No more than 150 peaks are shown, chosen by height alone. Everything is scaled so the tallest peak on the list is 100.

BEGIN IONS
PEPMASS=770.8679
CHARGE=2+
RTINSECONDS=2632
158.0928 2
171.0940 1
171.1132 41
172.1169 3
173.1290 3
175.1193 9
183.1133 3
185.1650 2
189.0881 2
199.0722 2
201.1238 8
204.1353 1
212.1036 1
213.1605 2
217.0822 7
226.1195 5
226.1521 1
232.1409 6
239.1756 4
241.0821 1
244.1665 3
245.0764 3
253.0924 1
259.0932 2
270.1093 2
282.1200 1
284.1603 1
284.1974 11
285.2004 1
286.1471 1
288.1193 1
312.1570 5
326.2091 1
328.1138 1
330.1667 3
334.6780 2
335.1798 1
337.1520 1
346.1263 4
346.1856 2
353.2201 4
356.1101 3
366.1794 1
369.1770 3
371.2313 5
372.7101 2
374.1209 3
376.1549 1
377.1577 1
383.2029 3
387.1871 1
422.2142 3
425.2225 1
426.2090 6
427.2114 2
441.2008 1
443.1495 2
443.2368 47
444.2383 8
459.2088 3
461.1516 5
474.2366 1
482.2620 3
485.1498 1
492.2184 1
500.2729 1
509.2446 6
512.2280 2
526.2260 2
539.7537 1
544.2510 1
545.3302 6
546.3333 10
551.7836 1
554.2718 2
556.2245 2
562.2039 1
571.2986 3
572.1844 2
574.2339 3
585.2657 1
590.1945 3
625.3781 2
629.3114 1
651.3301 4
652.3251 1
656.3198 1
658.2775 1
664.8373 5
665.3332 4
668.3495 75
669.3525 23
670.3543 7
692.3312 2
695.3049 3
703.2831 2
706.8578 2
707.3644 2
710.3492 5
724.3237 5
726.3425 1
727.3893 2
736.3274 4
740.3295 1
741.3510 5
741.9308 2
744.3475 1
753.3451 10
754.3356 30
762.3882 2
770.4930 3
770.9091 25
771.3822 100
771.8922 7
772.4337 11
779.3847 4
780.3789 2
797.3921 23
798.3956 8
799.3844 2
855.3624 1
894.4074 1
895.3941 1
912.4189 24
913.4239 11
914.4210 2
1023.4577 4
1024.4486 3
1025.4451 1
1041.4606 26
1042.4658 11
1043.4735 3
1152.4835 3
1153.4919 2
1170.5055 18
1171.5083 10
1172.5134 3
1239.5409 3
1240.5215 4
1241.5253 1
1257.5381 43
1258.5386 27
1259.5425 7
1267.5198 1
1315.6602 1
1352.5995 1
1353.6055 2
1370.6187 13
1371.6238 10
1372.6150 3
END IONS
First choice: AVLSEEDEPQPNGR
Conf.: firm
Molecular formula: C63H101N19O26; Precursor error: +3.1 ppm; Matched intensity: 63%; Bonds covered: 12 of 13
Ion assignments: 158.09 is y1-NH3, 171.11 is b2, 172.12 is b2 13C, 173.13 is internal LS-CO, 175.12 is y1, 183.11 is internal LS-H2O, 185.17 is internal VL-CO, 189.09 is internal SE-CO, 199.07 is internal SE-H2O, 201.12 is internal LS, 212.10 is internal PN, 213.16 is internal VL, 217.08 is internal SE, 226.12 is internal PQ, 232.14 is y2, 241.08 is internal EE-H2O, 245.08 is internal ED, 259.09 is internal EE, 284.20 is b3, 285.20 is b3 13C, 312.16 is internal LSE-H2O, 328.11 is internal SEE-H2O, 330.17 is internal LSE, 346.13 is internal SEE, 346.19 is y3, 353.22 is b4-H2O, 356.11 is internal EED-H2O, 371.23 is b4, 374.12 is internal EED, 426.21 is y4-NH3, 427.21 is y4-NH3 13C, 443.24 is y4, 444.24 is y4 13C, 459.21 is internal LSEE, 461.15 is internal SEED, 482.26 is b5-H2O, 500.27 is b5, 512.23 is y9-H2O++, 554.27 is y5-NH3, 571.30 is y5, 629.31 is b6, 668.35 is y6, 669.35 is y6 13C, 670.35 is y6 13C2, 744.35 is b7, 779.38 is y7-H2O, 797.39 is y7, 798.40 is y7 13C, 894.41 is y8-H2O, 895.39 is y8-NH3, 912.42 is y8, 913.42 is y8 13C, 914.42 is y8 13C2, 1023.46 is y9-H2O, 1041.46 is y9, 1042.47 is y9 13C, 1043.47 is y9 13C2, 1170.51 is y10, 1171.51 is y10 13C, 1172.51 is y10 13C2, 1240.52 is y11-NH3, 1241.53 is y11-NH3 13C, 1257.54 is y11, 1258.54 is y11 13C, 1259.54 is y11 13C2, 1352.60 is y12-H2O, 1353.61 is y12-NH3, 1370.62 is y12, 1371.62 is y12 13C

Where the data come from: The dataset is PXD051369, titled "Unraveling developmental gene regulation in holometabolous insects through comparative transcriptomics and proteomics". The sample material stems from Bombyx mori. Sample conditions: material: whole animal; time: pupa, day 3 post-pupation; stage: pupa. Protease: trypsin. Instrument and fragmentation method: Orbitrap Exploris 480, HCD.